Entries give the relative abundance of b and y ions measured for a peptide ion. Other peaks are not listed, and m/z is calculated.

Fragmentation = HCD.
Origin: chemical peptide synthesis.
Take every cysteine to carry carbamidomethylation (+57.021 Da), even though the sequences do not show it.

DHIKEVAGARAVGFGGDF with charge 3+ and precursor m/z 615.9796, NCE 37
127.050, 2.3% b2++
166.086, 68.6% y1
253.093, 100.0% b2
281.113, 14.9% y2
366.177, 33.9% b3
494.272, 2.6% b4
539.294, 4.3% b10++
574.812, 3.7% b11++
623.315, 5.8% b5
624.346, 5.2% b12++
652.857, 15.4% b13++
722.383, 3.4% b6
726.391, 4.6% b14++
754.902, 1.7% b15++
783.413, 6.6% b16++
840.926, 3.9% b17++

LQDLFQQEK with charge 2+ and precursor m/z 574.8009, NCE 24
147.113, 3.4% y1
242.150, 42.5% b2
276.155, 2.9% y2
357.177, 18.2% b3
404.214, 5.5% y3
454.230, 0.4% y7++
470.261, 5.0% b4
518.259, 12.6% y8++
532.273, 9.3% y4
617.329, 2.0% b5
679.341, 23.2% y5
745.388, 0.7% b6
792.425, 14.5% y6
907.452, 100.0% y7
1002.489, 1.4% b8
1035.510, 6.0% y8

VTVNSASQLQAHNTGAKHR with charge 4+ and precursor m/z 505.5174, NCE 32
175.119, 28.3% y1
201.123, 64.0% b2
312.178, 18.2% y2
460.744, 22.1% y8++
483.255, 21.2% y13+++
496.263, 58.1% y9++
501.267, 18.3% b5
506.934, 12.8% y14+++
560.292, 43.3% y10++
616.834, 66.9% y11++
669.379, 14.8% y6
680.863, 21.6% y12++
724.379, 100.0% y13++
759.898, 69.9% y14++
783.422, 32.9% y7
803.414, 77.1% y15++
860.435, 83.8% y16++
920.481, 27.0% y8
991.518, 17.2% y9

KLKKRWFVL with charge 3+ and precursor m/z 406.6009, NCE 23
132.102, 39.8% y1
231.170, 3.9% y2
242.186, 1.7% b2
420.782, 1.2% b6++
488.808, 5.0% y7++
494.316, 13.6% b7++
543.850, 100.0% b8++
545.350, 17.8% y8++

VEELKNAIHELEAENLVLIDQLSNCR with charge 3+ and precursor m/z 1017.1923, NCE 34
175.119, 53.5% y1
229.118, 25.5% b2
358.161, 28.5% b3
536.225, 32.9% y4
582.306, 26.9% b10++
703.370, 26.0% b12++
738.888, 21.2% b13++
777.367, 58.3% y6
803.410, 16.0% b14++
860.431, 23.2% b15++
892.394, 60.1% y7
916.973, 38.7% b16++
1005.478, 66.8% y8
1008.507, 20.4% y17++
1118.562, 100.0% y9
1217.631, 53.4% y10

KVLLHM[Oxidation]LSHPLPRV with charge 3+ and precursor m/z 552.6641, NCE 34
118.086, 31.3% y1
228.171, 8.2% b2
291.192, 9.4% y5++
359.722, 17.3% y6++
371.240, 20.6% y3
403.238, 4.7% y7++
484.324, 9.8% y4
533.297, 9.9% y9++
538.308, 5.1% b9++
581.377, 100.0% y5
601.827, 30.7% y10++
658.369, 15.5% y11++
714.911, 40.8% y12++
718.436, 17.5% y6
805.468, 12.4% y7
918.552, 13.2% y8

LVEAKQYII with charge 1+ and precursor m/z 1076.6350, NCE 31
213.160, 49.4% b2
342.202, 60.7% b3
413.239, 55.5% b4
541.334, 32.1% b5
664.403, 16.9% y5
669.393, 100.0% b6
832.456, 78.2% b7
945.540, 52.5% b8

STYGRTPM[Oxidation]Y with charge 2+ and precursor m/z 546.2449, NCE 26
182.081, 10.2% y1
189.087, 39.0% b2
329.117, 3.0% y2
333.664, 0.3% b6++
352.150, 0.8% b3
370.673, 0.5% y6++
382.190, 1.6% b7++
409.172, 0.8% b4
426.169, 14.2% y3
452.205, 50.9% y7++
455.708, 12.6% b8++
502.729, 6.4% y8++
527.217, 3.7% y4
565.273, 5.8% b5
666.321, 13.3% b6
683.318, 4.1% y5
740.340, 59.4% y6
763.373, 0.5% b7
903.403, 100.0% y7
910.409, 10.4% b8
1004.451, 1.3% y8

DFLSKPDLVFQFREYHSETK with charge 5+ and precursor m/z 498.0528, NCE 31
147.113, 28.6% y1
248.160, 34.4% y2
263.103, 29.2% b2
382.682, 10.9% y6++
464.235, 22.5% y4
491.237, 30.0% y11+++
524.260, 9.2% y12+++
598.788, 19.8% y9++
632.648, 100.0% y15+++
662.818, 25.3% y10++
675.346, 17.4% y16+++
704.357, 12.7% y17+++
736.352, 90.8% y11++
785.886, 36.2% y12++
842.428, 34.7% y13++
899.942, 26.0% y14++
948.468, 35.8% y15++